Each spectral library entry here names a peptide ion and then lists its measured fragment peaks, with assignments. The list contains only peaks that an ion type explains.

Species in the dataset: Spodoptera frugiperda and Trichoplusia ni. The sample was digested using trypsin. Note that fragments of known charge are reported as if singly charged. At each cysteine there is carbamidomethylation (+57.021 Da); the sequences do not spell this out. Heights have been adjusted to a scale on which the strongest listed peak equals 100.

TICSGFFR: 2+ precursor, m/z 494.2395
    120.08,100% [F immonium]
    133.04,11% [C(cam) immonium]
    158.09,5% [y1-NH3]
    175.12,21% [y1]
    187.14,73% [a2]
    197.13,7% [b2-H2O]
    215.14,7% [b2]
    305.09,4% [internal CSG]
    305.16,5% [y2-NH3]
    526.28,7% [y4]
    613.31,15% [y5]
    773.34,49% [y6]
Assignment confidence: very high, 98%